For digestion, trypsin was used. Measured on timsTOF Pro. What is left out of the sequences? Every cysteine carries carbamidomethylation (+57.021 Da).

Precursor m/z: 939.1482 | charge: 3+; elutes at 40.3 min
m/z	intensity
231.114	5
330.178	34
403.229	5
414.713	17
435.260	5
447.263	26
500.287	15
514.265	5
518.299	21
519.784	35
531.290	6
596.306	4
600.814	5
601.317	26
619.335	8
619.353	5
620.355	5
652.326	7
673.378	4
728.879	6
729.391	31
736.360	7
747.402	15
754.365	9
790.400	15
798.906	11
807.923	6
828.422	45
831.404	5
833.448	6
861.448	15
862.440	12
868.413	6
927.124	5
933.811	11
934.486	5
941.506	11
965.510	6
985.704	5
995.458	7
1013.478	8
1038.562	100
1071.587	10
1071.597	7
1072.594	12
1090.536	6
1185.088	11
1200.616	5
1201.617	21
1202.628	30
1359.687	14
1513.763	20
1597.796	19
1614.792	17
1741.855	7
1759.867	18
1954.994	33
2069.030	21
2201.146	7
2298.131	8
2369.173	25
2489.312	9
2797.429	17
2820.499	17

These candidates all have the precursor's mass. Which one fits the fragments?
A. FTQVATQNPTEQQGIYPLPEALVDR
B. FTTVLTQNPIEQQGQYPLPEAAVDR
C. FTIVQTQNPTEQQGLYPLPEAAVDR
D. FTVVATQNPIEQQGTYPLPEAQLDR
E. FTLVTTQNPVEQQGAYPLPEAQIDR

Selected: D, FTVVATQNPIEQQGTYPLPEAQLDR. b and y ions matched to peaks: 0 for A, 1 for B, 1 for C, 24 for D and 10 for E.

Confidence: 0.99
Peaks accounted for: 1038.562 is y9 | 828.422 is y7 | 519.784 is y9 2+ | 330.178 is b3-H2O | 1954.994 is y17 | 729.391 is b7-H2O | 1202.628 is y10 isotope | 447.263 is b4 | 601.317 is y10 2+ | 2369.173 is y21 | 1201.617 is y10 | 518.299 is b5 | 2069.030 is y18 | 1513.763 is b14 | 1597.796 is b15-NH3 | 1759.867 is b16-H2O | 414.713 is y7 2+ | 1614.792 is b15 | 747.402 is b7 | 500.287 is b5-H2O | 861.448 is b8 | 1359.687 is y12 | 1072.594 is b10 isotope | 1185.088 is y21 2+ | 941.506 is y8 | 1071.587 is b10 | 2298.131 is y20 | 531.290 is y4 | 1090.536 is y19-NH3 2+ | 833.448 is a8 | 514.265 is y4-NH3 | 619.353 is b6 | 231.114 is b2-H2O | 1200.616 is b11 | 403.229 is y3 | 596.306 is internal PIEQQ